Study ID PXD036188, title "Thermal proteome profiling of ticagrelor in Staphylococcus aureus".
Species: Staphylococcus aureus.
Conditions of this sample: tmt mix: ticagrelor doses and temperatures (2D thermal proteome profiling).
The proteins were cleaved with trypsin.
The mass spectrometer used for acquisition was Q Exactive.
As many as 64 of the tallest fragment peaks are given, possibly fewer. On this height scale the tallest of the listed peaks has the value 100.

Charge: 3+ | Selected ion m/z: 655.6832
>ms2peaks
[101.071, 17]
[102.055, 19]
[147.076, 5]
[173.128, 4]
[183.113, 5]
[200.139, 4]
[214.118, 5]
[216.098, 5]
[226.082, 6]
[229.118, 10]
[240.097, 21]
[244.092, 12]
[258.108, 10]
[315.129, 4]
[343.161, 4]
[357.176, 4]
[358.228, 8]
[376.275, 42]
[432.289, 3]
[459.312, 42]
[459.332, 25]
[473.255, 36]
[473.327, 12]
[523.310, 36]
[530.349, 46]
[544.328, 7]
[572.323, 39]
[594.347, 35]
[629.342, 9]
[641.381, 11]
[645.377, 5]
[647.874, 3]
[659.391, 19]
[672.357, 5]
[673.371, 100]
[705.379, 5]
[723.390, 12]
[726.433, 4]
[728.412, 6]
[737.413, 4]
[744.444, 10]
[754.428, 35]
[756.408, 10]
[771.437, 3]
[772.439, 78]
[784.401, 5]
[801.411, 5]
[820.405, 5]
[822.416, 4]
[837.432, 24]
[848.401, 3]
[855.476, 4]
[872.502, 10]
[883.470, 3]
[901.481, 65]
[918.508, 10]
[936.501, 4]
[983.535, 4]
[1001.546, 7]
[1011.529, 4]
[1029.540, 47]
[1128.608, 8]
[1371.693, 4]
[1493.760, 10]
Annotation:
* 376.275 = y1
* 523.310 = y2
* 594.347 = y3
* 723.390 = y4
* 837.432 = y5
* 936.501 = y6
* 358.228 = b1
* 473.255 = b2
* 572.323 = b3
* 673.371 = b4
* 772.439 = b5
* 901.481 = b6
* 1029.540 = b7
* 1128.608 = b8
* 1371.693 = b10
* 459.312 = y2-CH4SO
* 530.349 = y3-CH4SO
* 659.391 = y4-CH4SO
* 705.379 = y4-H2O
* 820.405 = y5-NH3
* 872.502 = y6-CH4SO
* 754.428 = b5-H2O
* 883.470 = b6-H2O
* 1011.529 = b7-H2O
* 544.328 = a3
* 645.377 = a4
* 744.444 = a5
* 1001.546 = a7
* 214.118 = internal VN
* 216.098 = internal NE-CO
* 226.082 = internal NE-H2O
* 229.118 = internal VE
* 240.097 = internal EQ-H2O
* 244.092 = internal NE
* 258.108 = internal EQ
* 315.129 = internal NEA
* 343.161 = internal VNE
* 357.176 = internal VEQ
* 101.071 = immonium Q
* 102.055 = immonium E
Top hit: [TMT6plex]-QDVTVEQVNEAM[Oxidation]K[TMT6plex] (firm)
Modifications: a TMT 6/10/11-plex tag on the N-terminus, oxidation on M12 and a TMT 6/10/11-plex tag on K13
Theoretical neutral mass: 1964.0290 Da
Intensity explained: 84%
Residues the ladder does not order: none